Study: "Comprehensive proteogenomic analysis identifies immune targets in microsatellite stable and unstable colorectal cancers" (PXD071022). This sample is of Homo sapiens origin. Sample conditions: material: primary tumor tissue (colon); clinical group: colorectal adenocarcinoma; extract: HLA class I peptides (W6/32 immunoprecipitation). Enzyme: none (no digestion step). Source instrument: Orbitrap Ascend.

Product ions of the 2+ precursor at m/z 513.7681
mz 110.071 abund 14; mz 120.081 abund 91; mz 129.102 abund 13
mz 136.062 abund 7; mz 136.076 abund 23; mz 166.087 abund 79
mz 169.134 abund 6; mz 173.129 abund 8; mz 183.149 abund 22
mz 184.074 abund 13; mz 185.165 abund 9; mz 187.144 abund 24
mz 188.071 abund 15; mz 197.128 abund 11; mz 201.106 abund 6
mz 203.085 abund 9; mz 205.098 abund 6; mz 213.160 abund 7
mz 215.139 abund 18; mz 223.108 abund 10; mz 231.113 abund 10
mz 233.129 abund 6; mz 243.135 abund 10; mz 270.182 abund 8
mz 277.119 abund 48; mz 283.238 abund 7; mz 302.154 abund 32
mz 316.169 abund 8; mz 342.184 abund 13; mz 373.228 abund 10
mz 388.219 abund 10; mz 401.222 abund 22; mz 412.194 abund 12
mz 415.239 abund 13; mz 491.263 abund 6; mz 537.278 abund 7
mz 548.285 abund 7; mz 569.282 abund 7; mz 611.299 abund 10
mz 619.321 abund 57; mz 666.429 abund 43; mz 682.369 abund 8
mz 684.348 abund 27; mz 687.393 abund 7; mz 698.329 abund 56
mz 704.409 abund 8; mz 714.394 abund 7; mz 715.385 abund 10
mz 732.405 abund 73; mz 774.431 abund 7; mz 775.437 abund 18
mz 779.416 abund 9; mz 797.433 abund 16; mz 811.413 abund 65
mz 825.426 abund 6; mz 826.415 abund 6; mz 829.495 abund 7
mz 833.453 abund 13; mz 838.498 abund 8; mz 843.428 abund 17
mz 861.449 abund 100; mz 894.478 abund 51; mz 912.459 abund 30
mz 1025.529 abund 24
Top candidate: KSFQGALEF
Match confidence: 99%
Chemical formula: C48H71N11O14 | Theoretical neutral mass: 1025.5182 Da | Precursor mass error: +3.4 ppm | Backbone bonds with an ion: 5 of 8 | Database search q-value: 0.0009 | Source protein: ATP-binding cassette sub-family B member 10, mitochondrial (ABCB10, Q9NRK6) | Residues: 486-494 | Species: Homo sapiens | Observed mass: 1025.522 Da | Stretches of unproven order: K1-Q4
Marked peaks: 166.087 y(1), 491.263 b(4), 548.285 b(5), 619.321 b(6), 732.405 b(7), 861.449 b(8), 277.119 y(2)-H2O, 714.394 b(7)-H2O, 715.385 b(7)-NH3, 704.409 a(7), 833.453 a(8), 215.139 int LE-CO, 243.135 int LE, 120.081 imm. F